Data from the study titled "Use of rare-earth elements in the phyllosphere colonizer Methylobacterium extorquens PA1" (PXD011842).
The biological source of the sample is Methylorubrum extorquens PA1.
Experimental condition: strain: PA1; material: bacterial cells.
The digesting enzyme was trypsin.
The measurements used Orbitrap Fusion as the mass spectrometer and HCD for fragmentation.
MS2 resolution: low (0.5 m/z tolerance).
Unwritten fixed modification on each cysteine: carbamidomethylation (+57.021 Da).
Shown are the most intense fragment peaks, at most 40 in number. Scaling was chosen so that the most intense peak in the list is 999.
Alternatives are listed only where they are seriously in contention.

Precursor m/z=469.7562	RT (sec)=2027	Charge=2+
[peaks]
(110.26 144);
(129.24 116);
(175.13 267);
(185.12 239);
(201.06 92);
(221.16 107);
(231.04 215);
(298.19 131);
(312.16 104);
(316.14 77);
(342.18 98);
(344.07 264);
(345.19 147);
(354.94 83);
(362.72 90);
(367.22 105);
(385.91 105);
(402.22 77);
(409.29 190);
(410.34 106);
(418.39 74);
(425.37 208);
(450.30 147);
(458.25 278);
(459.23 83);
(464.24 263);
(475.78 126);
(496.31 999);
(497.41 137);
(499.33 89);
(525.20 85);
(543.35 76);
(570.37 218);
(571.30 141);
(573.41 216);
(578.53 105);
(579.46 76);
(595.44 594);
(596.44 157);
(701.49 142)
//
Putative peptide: DDLVALHR
How sure: 0.99
Chemical formula: C40H67N13O13
Mass error: -0.3 ppm
Neutral mass: 937.498 Da
Order not shown by the fragments: none
Peak assignments: 496.31 (y4), 595.44 (y5), 175.13 (y1), 344.07 (b3), 231.04 (b2), 425.37 (y3), 596.44 (y5 13C), 497.41 (y4 13C), 298.19 (y5²⁺), 312.16 (y2), 354.94 (y6²⁺), 316.14 (a3)